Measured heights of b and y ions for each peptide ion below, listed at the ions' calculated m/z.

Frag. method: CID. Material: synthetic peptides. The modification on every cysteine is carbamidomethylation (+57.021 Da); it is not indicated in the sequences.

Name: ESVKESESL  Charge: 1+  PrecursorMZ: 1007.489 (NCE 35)
(316.150, 2) "b3"
(444.245, 15) "b4"
(564.251, 3) "y5"
(573.288, 59) "b5"
(660.320, 37) "b6"
(692.346, 72) "y6"
(789.362, 100) "b7"
(791.415, 29) "y7"
(876.395, 60) "b8"
(878.447, 19) "y8"

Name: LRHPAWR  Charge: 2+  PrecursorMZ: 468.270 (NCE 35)
(175.119, 26) "y1"
(252.656, 60) "b4++"
(265.148, 3) "y4++"
(270.192, 37) "b2"
(288.174, 5) "b5++"
(333.677, 24) "y5++"
(361.198, 8) "y2"
(381.214, 9) "b6++"
(407.251, 23) "b3"
(411.728, 26) "y6++"
(432.235, 7) "y3"
(504.304, 2) "b4"
(529.288, 69) "y4"
(575.341, 27) "b5"
(666.347, 100) "y5"
(761.421, 41) "b6"

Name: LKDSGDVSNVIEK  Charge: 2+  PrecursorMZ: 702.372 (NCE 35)
(242.186, 13) "b2"
(276.155, 9) "y2"
(345.195, 6) "y6++"
(357.213, 11) "b3"
(358.185, 2) "b7++"
(389.239, 13) "y3"
(444.245, 4) "b4"
(488.308, 5) "y4"
(501.267, 5) "b5"
(508.256, 2) "b10++"
(564.798, 3) "b11++"
(581.783, 3) "y11++"
(602.351, 14) "y5"
(616.294, 21) "b6"
(629.320, 7) "b12++"
(645.830, 53) "y12++"
(689.383, 34) "y6"
(715.362, 11) "b7"
(788.451, 35) "y7"
(802.394, 5) "b8"
(903.478, 9) "y8"
(916.437, 4) "b9"
(960.500, 22) "y9"
(1015.505, 14) "b10"
(1047.532, 37) "y10"
(1128.589, 24) "b11"
(1162.559, 100) "y11"
(1257.632, 16) "b12"

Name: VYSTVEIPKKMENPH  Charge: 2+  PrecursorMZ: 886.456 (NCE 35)
(253.130, 2) "y2"
(367.172, 2) "y3"
(490.753, 2) "y8++"
(547.295, 2) "y9++"
(550.287, 2) "b5"
(611.816, 4) "y10++"
(627.255, 6) "y5"
(661.350, 9) "y11++"
(679.330, 5) "b6"
(703.373, 1) "b12++"
(711.874, 7) "y12++"
(755.350, 25) "y6"
(760.395, 3) "b13++"
(792.414, 5) "b7"
(808.921, 8) "b14++"
(836.922, 5) "y14++"
(980.498, 100) "y8"
(1093.582, 22) "y9"
(1145.656, 5) "b10"
(1222.625, 24) "y10"
(1276.697, 3) "b11"
(1321.693, 4) "y11"
(1405.740, 9) "b12"
(1422.741, 1) "y12"
(1509.773, 2) "y13"
(1519.782, 23) "b13"
(1616.835, 2) "b14"

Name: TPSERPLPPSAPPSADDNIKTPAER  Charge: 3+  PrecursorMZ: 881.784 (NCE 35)
(464.764, 3) "y8++"
(472.251, 14) "y4"
(522.278, 11) "y9++"
(531.783, 2) "b10++"
(567.301, 6) "b11++"
(571.283, 4) "b5"
(573.299, 15) "y5"
(579.791, 3) "y10++"
(615.310, 3) "y11++"
(658.826, 2) "y12++"
(664.354, 2) "b13++"
(668.336, 2) "b6"
(701.394, 16) "y6"
(707.352, 8) "y13++"
(743.388, 3) "b15++"
(755.878, 100) "y14++"
(781.420, 16) "b7"
(791.397, 6) "y15++"
(800.902, 5) "b16++"
(814.478, 5) "y7"
(834.913, 4) "y16++"
(858.415, 8) "b17++"
(915.437, 3) "b18++"
(928.521, 5) "y8"
(931.966, 10) "y18++"
(971.979, 10) "b19++"
(1036.026, 5) "b20++"
(1037.034, 5) "y20++"
(1043.548, 6) "y9"
(1062.558, 7) "b10"
(1086.550, 8) "b21++"
(1115.085, 4) "y21++"
(1133.595, 55) "b11"
(1158.575, 5) "y10"
(1179.606, 2) "y22++"
(1223.122, 3) "y23++"
(1229.612, 3) "y11"
(1230.648, 3) "b12"
(1235.116, 7) "b24++"
(1316.644, 4) "y12"
(1413.697, 10) "y13"
(1414.733, 9) "b14"
(1485.770, 1) "b15"
(1510.750, 7) "y14"
(1600.797, 3) "b16"
(1715.823, 3) "b17"

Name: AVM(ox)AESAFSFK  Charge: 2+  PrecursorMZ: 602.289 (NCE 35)
(294.181, 5) "y2"
(300.163, 1) "y5++"
(318.148, 14) "b3"
(343.679, 2) "y6++"
(381.213, 19) "y3"
(389.185, 13) "b4"
(517.237, 100) "y9++"
(518.228, 22) "b5"
(528.282, 13) "y4"
(566.771, 7) "y10++"
(676.297, 6) "b7"
(686.351, 19) "y6"
(815.393, 15) "y7"
(823.365, 11) "b8"
(886.430, 28) "y8"
(910.398, 3) "b9"
(1033.466, 15) "y9"
(1057.466, 4) "b10"